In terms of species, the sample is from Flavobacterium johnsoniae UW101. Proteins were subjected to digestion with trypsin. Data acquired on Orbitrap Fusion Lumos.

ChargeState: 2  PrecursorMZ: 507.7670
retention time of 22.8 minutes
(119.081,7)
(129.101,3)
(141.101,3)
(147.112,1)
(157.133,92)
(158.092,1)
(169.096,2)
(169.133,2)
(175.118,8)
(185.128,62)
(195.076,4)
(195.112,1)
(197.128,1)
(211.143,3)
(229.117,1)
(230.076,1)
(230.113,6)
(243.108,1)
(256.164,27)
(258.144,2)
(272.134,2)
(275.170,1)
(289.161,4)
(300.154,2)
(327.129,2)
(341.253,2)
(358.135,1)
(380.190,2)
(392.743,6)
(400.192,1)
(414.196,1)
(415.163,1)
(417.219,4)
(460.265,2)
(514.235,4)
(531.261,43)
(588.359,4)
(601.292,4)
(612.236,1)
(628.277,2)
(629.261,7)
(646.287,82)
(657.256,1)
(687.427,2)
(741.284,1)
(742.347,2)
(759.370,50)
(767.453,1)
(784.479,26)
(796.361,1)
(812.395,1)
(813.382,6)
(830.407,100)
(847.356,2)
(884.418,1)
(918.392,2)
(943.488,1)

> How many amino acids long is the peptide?
Length: 9 residues.

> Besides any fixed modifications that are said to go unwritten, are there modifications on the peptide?
None.

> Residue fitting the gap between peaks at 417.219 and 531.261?
Observed 114.042, residue mass 114.043, matched to asparagine (N).

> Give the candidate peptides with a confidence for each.
ALAIDNQNR (confidence 0.99)

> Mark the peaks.
157.133  a2
158.092  y1-NH3
175.118  y1
185.128  b2
229.117  internal ID
230.076  internal DN
243.108  internal NQ
256.164  b3
272.134  y2-NH3
289.161  y2
300.154  internal AID
358.135  internal DNQ
380.190  y6++
400.192  y3-NH3
414.196  internal AIDN
417.219  y3
514.235  y4-NH3
531.261  y4
628.277  y5-H2O
629.261  y5-NH3
646.287  y5
742.347  y6-NH3
759.370  y6
812.395  y7-H2O
813.382  y7-NH3
830.407  y7
943.488  y8

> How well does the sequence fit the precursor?
Theoretical m/z 507.7700; mass error -5.9 ppm.

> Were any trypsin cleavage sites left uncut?
No site was missed.

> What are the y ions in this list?
y1, y2, y3, y4, y5, y6, y7 and y8.

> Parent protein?
Tetratricopeptide TPR_2 repeat protein (Fjoh_2590, A5FGQ6), residues 329 to 337.